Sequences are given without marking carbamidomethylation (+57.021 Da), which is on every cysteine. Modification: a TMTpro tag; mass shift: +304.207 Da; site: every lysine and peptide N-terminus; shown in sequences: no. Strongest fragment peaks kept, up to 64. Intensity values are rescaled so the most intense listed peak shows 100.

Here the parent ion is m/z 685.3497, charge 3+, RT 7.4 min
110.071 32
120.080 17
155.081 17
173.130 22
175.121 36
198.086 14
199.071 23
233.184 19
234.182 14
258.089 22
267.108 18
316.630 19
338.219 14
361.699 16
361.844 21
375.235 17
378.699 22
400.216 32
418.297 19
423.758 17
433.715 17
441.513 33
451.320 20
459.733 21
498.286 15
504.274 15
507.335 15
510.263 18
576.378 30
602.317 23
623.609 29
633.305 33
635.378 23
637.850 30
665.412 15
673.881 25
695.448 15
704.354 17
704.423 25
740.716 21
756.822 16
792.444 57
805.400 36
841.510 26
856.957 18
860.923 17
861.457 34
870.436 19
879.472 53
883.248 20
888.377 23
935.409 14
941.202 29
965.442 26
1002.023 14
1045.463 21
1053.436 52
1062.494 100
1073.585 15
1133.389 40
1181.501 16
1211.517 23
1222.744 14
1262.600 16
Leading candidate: LGTSESLPCTAEELSR, very strong, 99%
Molecular formula: C79[13C]7H145N21[15N]2O32S; Error: -2.4 ppm; Protein: Serine/threonine-protein kinase D2 (PRKD2, Q9BZL6); Residues: 209-224; Protein's organism: Homo sapiens; Neutral mass: 2053.027 Da; Order not fixed by the main ion series: G2-T3, S4-E5, A11-E12, L14-S15
Annotation: {"175.121": "y1", "375.235": "y3", "418.297": "b1", "504.274": "y4", "576.378": "b3", "704.354": "y6", "792.444": "b5", "805.400": "y7", "861.457": "b6-H2O", "879.472": "b6", "965.442": "y8", "1045.463": "y9-NH3", "1062.494": "y9", "1262.600": "y11"}

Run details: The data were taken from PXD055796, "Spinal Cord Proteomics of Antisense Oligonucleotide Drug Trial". The sample under study is from Homo sapiens. Experimental condition: run type: fraction series; material: spinal cord tissue; extract: high-pH reversed-phase peptide fraction; fraction: 56. Protease for the digest: trypsin. Mass spectrometer Orbitrap Astral, fragmentation HCD.